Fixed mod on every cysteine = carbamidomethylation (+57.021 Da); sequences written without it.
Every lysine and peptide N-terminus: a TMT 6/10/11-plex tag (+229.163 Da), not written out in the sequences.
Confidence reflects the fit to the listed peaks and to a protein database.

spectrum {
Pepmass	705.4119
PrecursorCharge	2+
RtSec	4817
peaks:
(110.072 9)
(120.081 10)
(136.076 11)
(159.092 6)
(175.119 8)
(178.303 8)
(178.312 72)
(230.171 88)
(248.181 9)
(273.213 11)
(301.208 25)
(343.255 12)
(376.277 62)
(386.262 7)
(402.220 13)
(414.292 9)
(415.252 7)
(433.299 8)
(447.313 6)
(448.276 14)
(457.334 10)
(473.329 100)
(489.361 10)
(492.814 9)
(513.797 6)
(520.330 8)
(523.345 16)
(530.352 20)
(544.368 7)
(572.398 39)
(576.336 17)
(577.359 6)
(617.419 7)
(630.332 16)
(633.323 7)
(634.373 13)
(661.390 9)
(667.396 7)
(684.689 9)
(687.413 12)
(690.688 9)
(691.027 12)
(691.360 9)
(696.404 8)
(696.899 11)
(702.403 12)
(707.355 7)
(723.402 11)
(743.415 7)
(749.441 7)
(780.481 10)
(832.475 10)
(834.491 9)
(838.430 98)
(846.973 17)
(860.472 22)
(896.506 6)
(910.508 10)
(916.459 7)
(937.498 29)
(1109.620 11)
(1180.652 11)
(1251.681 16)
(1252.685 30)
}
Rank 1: AFQFDVPK
Estimated probability: 99%
Modifications: only the fixed ones
Chemical formula: C62[13C]8H106N12[15N]2O16
Calculated mass: 1408.8120 Da
Precursor error: -2.0 ppm
Intensity explained: 49%
Cleavages seen: 7 of 7
Residues whose order the peaks leave open: none
Peaks accounted for: 120.08 immonium F | 230.17 tag ion | 273.21 a1+ | 301.21 b1+ | 376.28 y1+ | 448.28 b2+ | 473.33 y2+ | 572.40 y3+ | 576.34 b3+ | 696.40 prec-H2O++ | 696.90 prec-NH3++ | 723.40 b4+ | 834.49 y5+ | 838.43 b5+ | 937.50 b6+ | 1109.62 y7+

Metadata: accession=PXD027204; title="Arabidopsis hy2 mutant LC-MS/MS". Sample organism: Arabidopsis thaliana. Recorded for this sample: strain: Col-4; material: seedlings; genotype: wild type; medium: half-strength Murashige and Skoog, 1% sucrose, agar; fraction: 5. Proteolysis was carried out with trypsin. Tandem mass spectra were obtained on Orbitrap Fusion Lumos by means of HCD fragmentation.